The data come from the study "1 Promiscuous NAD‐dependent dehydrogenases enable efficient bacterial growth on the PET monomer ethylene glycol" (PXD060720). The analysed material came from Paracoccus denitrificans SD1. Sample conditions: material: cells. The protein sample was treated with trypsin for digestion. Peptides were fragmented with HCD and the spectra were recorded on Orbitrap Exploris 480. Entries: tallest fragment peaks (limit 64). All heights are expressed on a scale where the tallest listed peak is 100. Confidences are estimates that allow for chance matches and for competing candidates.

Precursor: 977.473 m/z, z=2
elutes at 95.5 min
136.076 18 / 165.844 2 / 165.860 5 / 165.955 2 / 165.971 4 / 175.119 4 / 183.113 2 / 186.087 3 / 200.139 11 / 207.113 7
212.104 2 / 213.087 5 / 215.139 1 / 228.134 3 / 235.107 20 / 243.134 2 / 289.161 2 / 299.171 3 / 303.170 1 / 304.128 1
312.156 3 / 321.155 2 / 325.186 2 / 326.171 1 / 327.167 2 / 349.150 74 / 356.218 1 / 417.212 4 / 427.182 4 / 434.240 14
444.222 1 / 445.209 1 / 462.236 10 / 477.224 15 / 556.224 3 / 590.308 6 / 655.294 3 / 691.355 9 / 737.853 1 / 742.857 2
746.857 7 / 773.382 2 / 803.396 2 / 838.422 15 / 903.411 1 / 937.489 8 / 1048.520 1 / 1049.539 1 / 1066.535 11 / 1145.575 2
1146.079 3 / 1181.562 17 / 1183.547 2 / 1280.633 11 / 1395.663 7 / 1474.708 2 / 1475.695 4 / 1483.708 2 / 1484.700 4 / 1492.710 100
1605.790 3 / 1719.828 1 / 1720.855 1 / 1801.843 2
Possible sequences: {"YANLPDVDEVFTIGMNR": 0.99}
Modifications: none; Elemental formula: C86H132N22O28S; Calculated monoisotopic mass: 1952.9302 Da; Species: Paracoccus denitrificans; Observed mass: 1952.931 Da; Order not shown by the fragments: Y1-A2, G14-M15
Matched peaks: y13 = 1492.710, b3 = 349.150, b2 = 235.107, imm Y = 136.076, y10 = 1181.562, y4 = 477.224, y7 = 838.422, a4 = 434.240, y11 = 1280.633, int NL-CO = 200.139, y9 = 1066.535, b4 = 462.236, y6 = 691.355, y8 = 937.489, y13++ = 746.857, a2 = 207.113, y12 = 1395.663, y5 = 590.308, int PD = 213.087, int PDVD = 427.182, y1 = 175.119, y13-NH3 = 1475.695, y14 = 1605.790, int PDVDE = 556.224, int ANL = 299.171, int PDVDEV = 655.294, int AN = 186.087, int PDV = 312.156, int NL = 228.134, y2 = 289.161, y14++ = 803.396, a3 = 321.155, y13-H2O = 1474.708, b7 = 773.382, int NLP = 325.186, b4-H2O = 444.222, int TI = 215.139, y15 = 1719.828, y13-H2O++ = 737.853, int LPD = 326.171, y9-H2O = 1048.520, b4-NH3 = 445.209